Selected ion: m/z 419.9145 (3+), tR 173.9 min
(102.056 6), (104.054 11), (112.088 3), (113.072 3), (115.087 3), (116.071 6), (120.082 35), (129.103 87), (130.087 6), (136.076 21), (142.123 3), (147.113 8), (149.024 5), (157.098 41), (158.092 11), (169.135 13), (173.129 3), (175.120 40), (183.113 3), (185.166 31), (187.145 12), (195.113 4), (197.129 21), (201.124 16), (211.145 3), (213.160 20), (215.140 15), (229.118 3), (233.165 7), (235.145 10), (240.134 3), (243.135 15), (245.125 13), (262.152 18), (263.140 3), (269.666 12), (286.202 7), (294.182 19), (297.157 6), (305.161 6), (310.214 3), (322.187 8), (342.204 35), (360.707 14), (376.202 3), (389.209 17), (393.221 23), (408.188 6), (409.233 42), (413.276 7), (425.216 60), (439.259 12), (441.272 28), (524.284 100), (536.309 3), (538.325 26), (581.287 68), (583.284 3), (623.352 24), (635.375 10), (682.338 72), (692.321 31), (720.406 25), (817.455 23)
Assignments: E immonium = 102.056, R-NH3 immonium = 112.088, Y immonium = 136.076, y1-NH3 = 158.092, internal VP-CO = 169.135, y1 = 175.120, a2 = 185.166, internal PP = 195.113, internal VP = 197.129, internal EV-CO = 201.124, b2 = 213.160, internal LE-CO = 215.140, internal EV = 229.118, internal VY-CO = 235.145, internal LE = 243.135, y2-NH3 = 245.125, y2 = 262.152, internal VY = 263.140, internal VPP = 294.182, b3 = 342.204, y6^2 = 360.707, y3-NH3 = 408.188, y7^2 = 409.233, a4 = 413.276, y3 = 425.216, internal LEVP = 439.259, b4 = 441.272, y4 = 524.284, b5 = 538.325, y5 = 623.352, b6 = 635.375, y6 = 720.406, y7 = 817.455
Likeliest peptide: VLEVPPVVYSR
Assignment confidence: 99%
PTMs: none
Share of listed intensity explained: 58%
Protein: Cytosolic acyl coenzyme A thioester hydrolase (ACOT7, O00154)
Location: 173-183
Species: Homo sapiens
Observed mass: 1256.722 Da

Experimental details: Organism: Homo sapiens. The sample: material: cell line; strain: TYKNU. Peptides were produced with trypsin as the protease. Spectra were acquired by HCD fragmentation.